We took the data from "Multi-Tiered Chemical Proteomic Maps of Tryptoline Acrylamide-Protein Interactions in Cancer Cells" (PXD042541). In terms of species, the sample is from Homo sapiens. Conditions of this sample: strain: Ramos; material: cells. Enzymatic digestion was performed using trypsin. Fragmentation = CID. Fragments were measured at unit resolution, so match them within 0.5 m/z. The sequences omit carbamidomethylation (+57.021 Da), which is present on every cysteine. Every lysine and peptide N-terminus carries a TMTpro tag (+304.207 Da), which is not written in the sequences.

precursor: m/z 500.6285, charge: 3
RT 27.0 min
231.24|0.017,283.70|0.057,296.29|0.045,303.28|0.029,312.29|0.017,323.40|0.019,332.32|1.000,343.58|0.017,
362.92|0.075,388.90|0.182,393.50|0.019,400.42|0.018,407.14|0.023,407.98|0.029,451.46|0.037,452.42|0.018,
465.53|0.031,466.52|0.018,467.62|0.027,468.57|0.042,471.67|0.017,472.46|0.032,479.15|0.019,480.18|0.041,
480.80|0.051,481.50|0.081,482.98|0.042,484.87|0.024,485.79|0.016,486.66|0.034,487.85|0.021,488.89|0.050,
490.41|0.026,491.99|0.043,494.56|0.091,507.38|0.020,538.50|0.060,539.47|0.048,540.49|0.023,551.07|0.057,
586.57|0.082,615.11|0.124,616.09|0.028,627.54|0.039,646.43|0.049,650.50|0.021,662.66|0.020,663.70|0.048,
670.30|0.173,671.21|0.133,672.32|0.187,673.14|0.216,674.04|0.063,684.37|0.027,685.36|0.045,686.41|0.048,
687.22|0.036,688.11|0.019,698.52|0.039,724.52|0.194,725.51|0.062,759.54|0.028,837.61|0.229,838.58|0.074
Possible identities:
1) RSDLPGGLAGPR (99%)
Modified residues: only the fixed ones
Molecular formula: C58[13C]7H111N19[15N]2O19
Theoretical neutral mass: 1498.8541 Da
Mass error: +6.4 ppm
Bond coverage: 7 of 11
Protein match: Myocyte-specific enhancer factor 2B (MEF2B, Q02080)
Location: 208-219
Organism: Homo sapiens
Stretches of unproven order: R1-D3, P11-R12
Marked peaks: 332.32 = b3²⁺ | 837.61 = y9 | 724.52 = y8 | 388.90 = b4²⁺ | 615.11 = b10²⁺ | 494.56 = b7²⁺ | 586.57 = b9²⁺ | 362.92 = y8²⁺ | 838.58 = y9 13C | 725.51 = y8 13C | 551.07 = b8²⁺ | 646.43 = b3-NH3 | 627.54 = y7 | 759.54 = b4-NH3